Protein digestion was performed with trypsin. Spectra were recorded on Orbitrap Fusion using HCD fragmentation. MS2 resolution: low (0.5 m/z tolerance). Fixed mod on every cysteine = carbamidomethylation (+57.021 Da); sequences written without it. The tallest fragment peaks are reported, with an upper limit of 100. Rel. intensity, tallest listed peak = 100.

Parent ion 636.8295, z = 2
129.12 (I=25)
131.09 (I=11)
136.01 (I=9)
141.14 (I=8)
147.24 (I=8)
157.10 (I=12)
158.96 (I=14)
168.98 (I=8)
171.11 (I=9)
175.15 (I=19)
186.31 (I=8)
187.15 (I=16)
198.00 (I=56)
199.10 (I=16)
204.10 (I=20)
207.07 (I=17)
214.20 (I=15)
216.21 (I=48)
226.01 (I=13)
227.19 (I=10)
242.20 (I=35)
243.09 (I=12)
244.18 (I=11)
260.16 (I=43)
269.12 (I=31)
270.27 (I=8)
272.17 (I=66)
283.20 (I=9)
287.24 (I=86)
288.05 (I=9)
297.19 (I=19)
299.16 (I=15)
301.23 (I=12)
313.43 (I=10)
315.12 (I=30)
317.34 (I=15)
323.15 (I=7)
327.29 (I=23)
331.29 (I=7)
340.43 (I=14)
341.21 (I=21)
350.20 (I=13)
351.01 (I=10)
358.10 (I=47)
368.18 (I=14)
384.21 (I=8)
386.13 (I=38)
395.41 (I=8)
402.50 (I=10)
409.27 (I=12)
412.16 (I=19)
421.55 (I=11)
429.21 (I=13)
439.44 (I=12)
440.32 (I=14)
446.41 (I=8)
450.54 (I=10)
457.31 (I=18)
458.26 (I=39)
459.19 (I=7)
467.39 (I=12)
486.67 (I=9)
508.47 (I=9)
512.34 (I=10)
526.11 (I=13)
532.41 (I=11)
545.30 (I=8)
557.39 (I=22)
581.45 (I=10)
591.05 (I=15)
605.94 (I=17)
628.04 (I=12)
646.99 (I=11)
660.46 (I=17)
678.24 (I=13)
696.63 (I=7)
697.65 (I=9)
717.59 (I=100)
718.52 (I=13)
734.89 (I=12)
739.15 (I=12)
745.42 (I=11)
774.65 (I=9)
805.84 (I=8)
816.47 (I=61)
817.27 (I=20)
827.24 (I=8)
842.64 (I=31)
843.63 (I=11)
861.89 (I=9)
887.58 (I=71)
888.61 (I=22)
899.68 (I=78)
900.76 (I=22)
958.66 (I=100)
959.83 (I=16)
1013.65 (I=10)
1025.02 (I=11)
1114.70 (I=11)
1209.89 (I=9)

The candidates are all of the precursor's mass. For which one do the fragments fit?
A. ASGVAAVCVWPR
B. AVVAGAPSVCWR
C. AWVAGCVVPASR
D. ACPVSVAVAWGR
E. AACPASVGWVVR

A
Matched b and y ion counts: 14 for A, 5 for B, 6 for C, 1 for D and 3 for E.

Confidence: almost certain
Annotated peaks: 131.09 a2, 141.14 b2-H2O, 157.10 y1-H2O, 175.15 y1, 198.00 b3-H2O, 216.21 b3, 272.17 y2, 287.24 a4, 297.19 b4-H2O, 315.12 b4, 368.18 b5-H2O, 386.13 b5, 440.32 y3-H2O, 457.31 b6, 458.26 y3, 459.19 y3 iso1, 557.39 y4, 628.04 precursor-H2O++, 717.59 y5, 718.52 y5 iso1, 816.47 y6, 887.58 y7, 888.61 y7 iso1, 958.66 y8, 959.83 y8 iso1, 1114.70 y10